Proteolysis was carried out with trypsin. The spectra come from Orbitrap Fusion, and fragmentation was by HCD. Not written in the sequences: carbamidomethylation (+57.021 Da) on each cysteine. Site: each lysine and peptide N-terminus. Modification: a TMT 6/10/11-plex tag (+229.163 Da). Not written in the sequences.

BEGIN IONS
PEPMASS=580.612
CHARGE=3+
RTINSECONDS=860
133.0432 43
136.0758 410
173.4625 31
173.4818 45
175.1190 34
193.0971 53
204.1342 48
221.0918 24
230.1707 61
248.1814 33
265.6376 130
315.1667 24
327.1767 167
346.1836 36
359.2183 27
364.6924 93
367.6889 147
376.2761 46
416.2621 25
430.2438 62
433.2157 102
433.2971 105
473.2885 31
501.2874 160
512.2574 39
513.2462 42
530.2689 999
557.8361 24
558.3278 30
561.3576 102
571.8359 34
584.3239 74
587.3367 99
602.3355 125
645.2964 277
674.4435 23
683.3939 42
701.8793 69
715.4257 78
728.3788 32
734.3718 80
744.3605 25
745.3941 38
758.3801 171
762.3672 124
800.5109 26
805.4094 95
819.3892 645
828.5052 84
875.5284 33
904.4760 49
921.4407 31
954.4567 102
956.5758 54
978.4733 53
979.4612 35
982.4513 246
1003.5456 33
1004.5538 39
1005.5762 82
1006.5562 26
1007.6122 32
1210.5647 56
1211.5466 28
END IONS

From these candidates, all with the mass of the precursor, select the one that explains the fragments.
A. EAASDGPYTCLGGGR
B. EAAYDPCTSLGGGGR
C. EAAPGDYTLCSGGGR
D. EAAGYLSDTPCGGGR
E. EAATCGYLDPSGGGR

Option E, EAATCGYLDPSGGGR.

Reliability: high
Fragment matches: y1 = 175.1190; y4 = 346.1836; y5 = 433.2157; y6 = 530.2689; y6++ = 265.6376; y7 = 645.2964; y8 = 758.3801; y9 = 921.4407; y10 = 978.4733; b3 = 501.2874; b4 = 602.3355; b5 = 762.3672; b6 = 819.3892; b7 = 982.4513; b9 = 1210.5647; y6-H2O = 512.2574; y6-NH3 = 513.2462; b4-H2O = 584.3239; b5-H2O = 744.3605; a3 = 473.2885; a5 = 734.3718; a7 = 954.4567; internal GY-CO = 193.0971; internal GY = 221.0918; immonium C(cam) = 133.0432; immonium Y = 136.0758; tag ion = 230.1707